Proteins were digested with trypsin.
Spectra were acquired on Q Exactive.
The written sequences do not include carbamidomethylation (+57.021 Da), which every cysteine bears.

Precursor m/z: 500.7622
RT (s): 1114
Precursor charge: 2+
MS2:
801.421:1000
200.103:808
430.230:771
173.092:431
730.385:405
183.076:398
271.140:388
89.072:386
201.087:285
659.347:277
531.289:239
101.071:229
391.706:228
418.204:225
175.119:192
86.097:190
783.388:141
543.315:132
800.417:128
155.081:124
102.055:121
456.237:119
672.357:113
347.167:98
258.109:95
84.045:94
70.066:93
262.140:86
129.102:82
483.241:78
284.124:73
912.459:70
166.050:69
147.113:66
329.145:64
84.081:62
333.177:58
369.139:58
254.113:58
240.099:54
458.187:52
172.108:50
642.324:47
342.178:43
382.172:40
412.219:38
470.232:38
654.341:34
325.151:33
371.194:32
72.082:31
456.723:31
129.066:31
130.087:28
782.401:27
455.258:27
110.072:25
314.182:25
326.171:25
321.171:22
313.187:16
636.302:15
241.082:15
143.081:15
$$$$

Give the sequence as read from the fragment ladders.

The uncharged mass of the precursor at m/z 500.7622 (2+) is 999.510 Da.

y series read C-terminus first; origin at water plus a proton (19.018):
y1 175.119: +156.101 = R
y3 347.167: +172.048 = possibly D + G
y4 418.204: +71.037 = A
y5 531.289: +113.085 = L/I
y6 659.347: +128.058 = Q
y7 730.385: +71.038 = A
y8 801.421: +71.036 = A
End of the y ladder to MH+: 199.10 = possibly A + Q

Reading the b ions from the N-terminus, with a proton (1.007) as the start:
b2 200.103: +199.096 = possibly A + Q
b3 271.140: +71.037 = A
b4 342.178: +71.038 = A
b5 470.232: +128.054 = Q

The steps fix [gap 199.096]AAQLA[gap 172.048]R, where a mass stands for residues that they leave open. Mass does not tell L from I, so L stands for either.

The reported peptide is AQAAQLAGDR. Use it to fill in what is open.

199.096 = AQ (calculated 199.096)
172.048 = GD (calculated 172.048)
Whole peptide: calculated 999.510 Da, measured 999.510.

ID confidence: 0.99
Assigned peaks: y8 (801.421); b2 (200.103); y7 (730.385); b2-NH3 (183.076); b3 (271.140); y6 (659.347); y5 (531.289); Imm-Q (101.071); y4 (418.204); y1 (175.119); Imm-L/I (86.097); y9-H2O^2+ (456.237); y3 (347.167); Imm-Q-NH3 (84.045); y9-NH3 (912.459); b3-NH3 (254.113); a2 (172.108); y6-NH3 (642.324); b4 (342.178); b5 (470.232); b4-NH3 (325.151); int AG (129.066); a4 (314.182); y6-H2O^2+ (321.171); int AQL (313.187); int AA (143.081)